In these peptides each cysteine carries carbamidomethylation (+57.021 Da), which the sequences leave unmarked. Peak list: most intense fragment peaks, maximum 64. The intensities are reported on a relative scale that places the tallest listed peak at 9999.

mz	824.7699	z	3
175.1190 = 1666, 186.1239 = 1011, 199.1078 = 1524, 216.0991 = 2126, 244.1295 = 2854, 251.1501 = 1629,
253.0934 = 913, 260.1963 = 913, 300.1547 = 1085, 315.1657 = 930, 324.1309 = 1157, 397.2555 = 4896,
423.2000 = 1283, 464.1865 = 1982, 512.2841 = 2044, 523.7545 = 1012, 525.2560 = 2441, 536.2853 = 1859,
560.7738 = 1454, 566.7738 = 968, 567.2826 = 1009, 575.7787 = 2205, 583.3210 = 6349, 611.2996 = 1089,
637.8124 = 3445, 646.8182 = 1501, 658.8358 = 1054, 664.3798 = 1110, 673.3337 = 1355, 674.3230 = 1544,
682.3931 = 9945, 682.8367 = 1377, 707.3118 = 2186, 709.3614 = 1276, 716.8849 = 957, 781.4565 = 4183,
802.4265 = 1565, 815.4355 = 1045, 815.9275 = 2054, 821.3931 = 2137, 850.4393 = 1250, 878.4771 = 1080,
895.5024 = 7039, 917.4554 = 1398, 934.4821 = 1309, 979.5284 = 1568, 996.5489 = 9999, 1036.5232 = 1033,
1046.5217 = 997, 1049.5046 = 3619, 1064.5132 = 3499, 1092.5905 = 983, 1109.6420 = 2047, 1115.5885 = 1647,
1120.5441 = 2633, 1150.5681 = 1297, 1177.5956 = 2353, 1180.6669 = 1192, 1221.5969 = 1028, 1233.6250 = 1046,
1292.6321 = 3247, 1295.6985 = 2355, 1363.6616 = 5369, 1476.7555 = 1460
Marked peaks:
- 260.1963: y2
- 397.2555: y3
- 512.2841: y4
- 583.3210: y5
- 682.3931: y6
- 781.4565: y7
- 895.5024: y8
- 996.5489: y9
- 1109.6420: y10
- 1180.6669: y11
- 1295.6985: y12
- 244.1295: b3
- 707.3118: b7
- 917.4554: b9
- 1064.5132: b10
- 1177.5956: b11
- 1292.6321: b12
- 646.8182: b12++
- 1363.6616: b13
- 1476.7555: b14
- 664.3798: y6-H2O
- 878.4771: y8-NH3
- 979.5284: y9-NH3
- 1092.5905: y10-NH3
- 1046.5217: b10-H2O
- 523.7545: b10-H2O++
- 637.8124: b12-H2O++
- 673.3337: b13-H2O++
- 1036.5232: a10
- 199.1078: int. TP
- 216.0991: int. TN
- 251.1501: int. HL
- 253.0934: int. DH
- 300.1547: int. IDA
- 315.1657: int. TNV
- 324.1309: int. ADH
- 423.2000: int. VADH
- 464.1865: int. PNDH
- 674.3230: int. PNDHPL
Top candidate: AATPNDHPLFIDALTNVVADHLK
P(correct): 0.99
Alternative assignments: none
Modifications: none
Chemical formula: C111H174N30O34
Theoretical neutral mass: 2471.2809 Da
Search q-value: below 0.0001
Source protein: Ferrochelatase, mitochondrial (FeCh, Q9V9S8)
Location: 328-350
Protein's organism: Drosophila melanogaster
Neutral mass: 2471.288 Da
Order taken from the database: A1-T3, P4-H7, P8-L9, L22-K23

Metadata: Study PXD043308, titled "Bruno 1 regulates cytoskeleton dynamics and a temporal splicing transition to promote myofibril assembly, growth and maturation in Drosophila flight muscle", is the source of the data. The sample was obtained from Drosophila melanogaster. The sample: material: flight muscle. The protease used was trypsin. Acquired on Q Exactive HF with HCD.